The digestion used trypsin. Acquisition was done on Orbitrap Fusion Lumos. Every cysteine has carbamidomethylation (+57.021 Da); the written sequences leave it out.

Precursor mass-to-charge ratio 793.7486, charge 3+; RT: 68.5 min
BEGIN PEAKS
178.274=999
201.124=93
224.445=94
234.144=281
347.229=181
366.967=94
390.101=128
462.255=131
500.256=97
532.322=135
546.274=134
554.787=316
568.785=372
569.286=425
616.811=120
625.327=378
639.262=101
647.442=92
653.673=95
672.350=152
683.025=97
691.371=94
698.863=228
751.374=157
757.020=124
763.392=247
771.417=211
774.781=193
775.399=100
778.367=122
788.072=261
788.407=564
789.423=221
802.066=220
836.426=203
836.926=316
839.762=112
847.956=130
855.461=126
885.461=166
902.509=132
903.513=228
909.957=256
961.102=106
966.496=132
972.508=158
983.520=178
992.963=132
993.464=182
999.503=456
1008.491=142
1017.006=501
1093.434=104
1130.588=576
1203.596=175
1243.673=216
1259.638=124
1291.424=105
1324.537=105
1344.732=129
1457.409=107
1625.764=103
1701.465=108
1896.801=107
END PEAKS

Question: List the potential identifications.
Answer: RMSPSLVNNHLFQFFVDLSK (99%)

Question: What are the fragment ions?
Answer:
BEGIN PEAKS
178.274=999 [?]
201.124=93 [int(SL)]
224.445=94 [?]
234.144=281 [y(2)]
347.229=181 [y(3)]
366.967=94 [?]
390.101=128 [?]
462.255=131 [y(4)]
500.256=97 [b(9)++]
532.322=135 [?]
546.274=134 [?]
554.787=316 [?]
568.785=372 [b(10)++]
569.286=425 [b(10)++ iso1]
616.811=120 [b(11)-NH3++]
625.327=378 [b(11)++]
639.262=101 [?]
647.442=92 [?]
653.673=95 [?]
672.350=152 [b(6)]
683.025=97 [?]
691.371=94 [y(6)-NH3]
698.863=228 [b(12)++]
751.374=157 [?]
757.020=124 [?]
763.392=247 [?]
771.417=211 [b(7)]
774.781=193 [?]
775.399=100 [?]
778.367=122 [?]
788.072=261 [p-NH3+++]
788.407=564 [p-NH3+++ iso1]
789.423=221 [?]
802.066=220 [?]
836.426=203 [b(14)++]
836.926=316 [b(14)++ iso1]
839.762=112 [?]
847.956=130 [?]
855.461=126 [y(7)]
885.461=166 [b(8)]
902.509=132 [?]
903.513=228 [?]
909.957=256 [b(15)++]
961.102=106 [?]
966.496=132 [y(8)-NH3]
972.508=158 [?]
983.520=178 [y(8)]
992.963=132 [?]
993.464=182 [?]
999.503=456 [b(9)]
1008.491=142 [b(17)-NH3++]
1017.006=501 [b(17)++]
1093.434=104 [?]
1130.588=576 [y(9)]
1203.596=175 [?]
1243.673=216 [y(10)]
1259.638=124 [?]
1291.424=105 [?]
1324.537=105 [?]
1344.732=129 [?]
1457.409=107 [?]
1625.764=103 [?]
1701.465=108 [?]
1896.801=107 [?]
END PEAKS

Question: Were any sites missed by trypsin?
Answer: Missed cleavages: 1; C-terminal to R1.

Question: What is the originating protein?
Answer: ATP-dependent DNA helicase CHL1 (CHL1, P22516), residues 636 to 655.

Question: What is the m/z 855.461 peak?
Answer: m/z 855.461 is identified as y(7), representing the last 7 residues (FFVDLSK), charge 1+.